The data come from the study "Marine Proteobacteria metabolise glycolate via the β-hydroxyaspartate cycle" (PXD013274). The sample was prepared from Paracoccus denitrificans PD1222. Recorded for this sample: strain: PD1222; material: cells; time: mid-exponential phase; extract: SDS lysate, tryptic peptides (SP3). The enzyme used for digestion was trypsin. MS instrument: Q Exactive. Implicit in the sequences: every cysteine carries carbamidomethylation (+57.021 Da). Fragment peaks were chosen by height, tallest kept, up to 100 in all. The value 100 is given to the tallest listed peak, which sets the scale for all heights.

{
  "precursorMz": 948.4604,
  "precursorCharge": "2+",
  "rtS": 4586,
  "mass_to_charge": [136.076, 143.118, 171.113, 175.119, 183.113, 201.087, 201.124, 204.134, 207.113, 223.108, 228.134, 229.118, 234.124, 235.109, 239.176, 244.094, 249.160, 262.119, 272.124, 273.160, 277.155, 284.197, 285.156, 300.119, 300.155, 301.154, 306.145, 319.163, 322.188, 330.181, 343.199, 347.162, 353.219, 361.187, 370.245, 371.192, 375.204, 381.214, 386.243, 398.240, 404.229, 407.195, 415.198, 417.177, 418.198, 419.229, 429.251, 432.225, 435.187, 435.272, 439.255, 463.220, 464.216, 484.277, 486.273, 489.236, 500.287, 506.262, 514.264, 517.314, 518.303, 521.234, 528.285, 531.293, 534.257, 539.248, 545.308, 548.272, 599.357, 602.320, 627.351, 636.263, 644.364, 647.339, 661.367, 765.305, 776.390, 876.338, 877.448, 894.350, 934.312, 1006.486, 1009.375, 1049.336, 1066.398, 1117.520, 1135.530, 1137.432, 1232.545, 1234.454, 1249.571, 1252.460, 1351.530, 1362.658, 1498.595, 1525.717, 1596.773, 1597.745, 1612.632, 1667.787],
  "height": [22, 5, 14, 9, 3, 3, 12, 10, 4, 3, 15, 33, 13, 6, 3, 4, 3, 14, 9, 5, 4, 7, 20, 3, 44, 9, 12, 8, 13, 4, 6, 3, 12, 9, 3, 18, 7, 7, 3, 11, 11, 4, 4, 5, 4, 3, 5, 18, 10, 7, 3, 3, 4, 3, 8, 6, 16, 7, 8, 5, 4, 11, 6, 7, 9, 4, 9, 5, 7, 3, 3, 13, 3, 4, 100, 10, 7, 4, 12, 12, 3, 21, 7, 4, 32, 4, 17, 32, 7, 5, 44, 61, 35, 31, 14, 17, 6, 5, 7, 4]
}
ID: VEAAYLNEETDPEIFR, probability 0.90
Modifications: none
Molecular formula: C84H126N20O30
Intensity explained: 43%
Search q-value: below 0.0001
Protein match: glutaryl-CoA dehydrogenase (ETF) (Pden_4412, A1BAD2)
Stretches of unproven order: V1-E2, P12-E13
Ions assigned: 661.37 y5, 1249.57 y10, 300.16 b3, 229.12 b2, 1362.66 y11, 136.08 immonium Y, 1006.49 y8, 371.19 b4, 1525.72 y12, 1135.53 y9, 322.19 y2, 877.45 y7, 201.12 a2, 306.15 int. AAY, 435.19 int. EAAY, 534.26 b5, 272.12 int. EAA, 175.12 y1, 1232.55 y10-NH3, 776.39 y6, 435.27 y3, 506.26 a5, 343.20 a4, 1667.79 y14, 647.34 b6, 1117.52 y9-H2O, 419.23 int. AAYL